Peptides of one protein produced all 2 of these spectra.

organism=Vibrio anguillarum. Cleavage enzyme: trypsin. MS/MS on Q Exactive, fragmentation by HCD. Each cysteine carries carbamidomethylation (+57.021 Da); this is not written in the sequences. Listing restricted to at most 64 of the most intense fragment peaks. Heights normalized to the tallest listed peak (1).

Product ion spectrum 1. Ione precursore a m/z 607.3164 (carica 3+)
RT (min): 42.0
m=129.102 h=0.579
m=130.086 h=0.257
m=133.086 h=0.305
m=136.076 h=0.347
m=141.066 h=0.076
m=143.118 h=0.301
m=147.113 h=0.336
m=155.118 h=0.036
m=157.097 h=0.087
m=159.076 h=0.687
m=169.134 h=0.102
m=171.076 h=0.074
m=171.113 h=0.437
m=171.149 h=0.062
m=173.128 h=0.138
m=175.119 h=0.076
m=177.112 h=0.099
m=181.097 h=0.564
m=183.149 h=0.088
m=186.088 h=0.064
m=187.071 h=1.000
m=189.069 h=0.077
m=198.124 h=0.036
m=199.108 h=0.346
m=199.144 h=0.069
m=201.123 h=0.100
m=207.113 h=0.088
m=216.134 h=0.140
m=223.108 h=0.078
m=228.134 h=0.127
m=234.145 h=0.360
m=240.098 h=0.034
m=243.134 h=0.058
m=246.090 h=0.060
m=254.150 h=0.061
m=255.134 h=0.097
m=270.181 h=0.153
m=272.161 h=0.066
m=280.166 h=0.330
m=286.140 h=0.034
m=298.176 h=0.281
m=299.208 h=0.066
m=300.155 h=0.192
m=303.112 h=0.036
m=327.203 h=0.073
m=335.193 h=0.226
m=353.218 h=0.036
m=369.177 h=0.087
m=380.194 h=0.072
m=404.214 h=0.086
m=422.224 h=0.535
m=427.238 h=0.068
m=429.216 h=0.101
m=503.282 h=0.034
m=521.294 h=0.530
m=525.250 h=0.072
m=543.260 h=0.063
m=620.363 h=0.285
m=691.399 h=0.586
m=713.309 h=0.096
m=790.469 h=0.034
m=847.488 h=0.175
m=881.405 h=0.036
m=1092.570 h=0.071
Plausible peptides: {"DALPTVMGGMGVAVVSTSK": "99%"}
Assignments: 147.113 y1 | 234.145 y2 | 335.193 y3 | 422.224 y4 | 521.294 y5 | 620.363 y6 | 691.399 y7 | 790.469 y8 | 847.488 y9 | 1092.570 y12 | 187.071 b2 | 300.155 b3 | 129.102 y1-H2O | 130.086 y1-NH3 | 216.134 y2-H2O | 404.214 y4-H2O | 503.282 y5-H2O | 159.076 a2 | 272.161 a3 | 143.118 internal-VA-CO | 157.097 internal-GV | 171.113 internal-VA | 171.149 internal-VV-CO | 173.128 internal-TV-CO | 181.097 internal-PT-H2O | 189.069 internal-MG | 199.108 internal-PT | 199.144 internal-VV | 201.123 internal-TV | 228.134 internal-GVA | 246.090 internal-MGG | 270.181 internal-VAV | 280.166 internal-PTV-H2O | 298.176 internal-PTV | 303.112 internal-GGMG | 327.203 internal-GVAV | 429.216 internal-PTVM | 543.260 internal-PTVMGG

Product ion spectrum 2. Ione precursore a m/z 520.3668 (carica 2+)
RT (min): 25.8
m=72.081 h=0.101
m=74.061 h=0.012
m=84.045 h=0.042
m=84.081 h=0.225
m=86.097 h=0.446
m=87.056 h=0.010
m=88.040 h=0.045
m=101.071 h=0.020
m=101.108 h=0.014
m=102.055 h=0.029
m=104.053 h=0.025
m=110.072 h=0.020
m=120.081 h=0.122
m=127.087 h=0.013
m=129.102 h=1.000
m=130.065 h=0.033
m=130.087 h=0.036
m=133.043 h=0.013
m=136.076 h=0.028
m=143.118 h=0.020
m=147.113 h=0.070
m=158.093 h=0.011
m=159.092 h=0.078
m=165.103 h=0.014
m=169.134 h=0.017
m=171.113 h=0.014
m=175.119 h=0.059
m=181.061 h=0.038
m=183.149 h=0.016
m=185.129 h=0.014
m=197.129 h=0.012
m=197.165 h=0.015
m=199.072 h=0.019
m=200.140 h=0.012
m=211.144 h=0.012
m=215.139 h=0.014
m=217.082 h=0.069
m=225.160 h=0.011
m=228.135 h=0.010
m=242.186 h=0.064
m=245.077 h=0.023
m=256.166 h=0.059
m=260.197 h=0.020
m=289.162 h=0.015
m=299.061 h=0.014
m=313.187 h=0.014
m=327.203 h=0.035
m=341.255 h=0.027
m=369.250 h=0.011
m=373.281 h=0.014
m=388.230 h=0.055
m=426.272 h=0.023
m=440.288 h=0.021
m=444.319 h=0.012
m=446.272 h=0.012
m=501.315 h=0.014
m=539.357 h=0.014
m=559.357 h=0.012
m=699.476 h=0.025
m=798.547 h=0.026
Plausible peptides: {"LKVAIAALLK": "99%"}
Assignments: 147.113 y1 | 260.197 y2 | 373.281 y3 | 444.319 y4 | 699.476 y7 | 798.547 y8 | 242.186 b2 | 341.255 b3 | 129.102 y1-H2O | 130.087 y1-NH3 | 225.160 b2-NH3 | 256.166 internal-AIA | 327.203 internal-AIAA | 369.250 internal-IAAL | 72.081 V immonium | 84.081 K-NH3 immonium | 86.097 L/I immonium | 101.108 K immonium

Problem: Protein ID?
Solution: Small ribosomal subunit protein uS8 (rpsH, A0A191W6K9).

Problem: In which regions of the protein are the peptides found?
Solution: LKVAIAALLK (32-41), DALPTVMGGMGVAVVSTSK (90-108).

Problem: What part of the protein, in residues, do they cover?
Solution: 22%, that is 29 of 130 residues.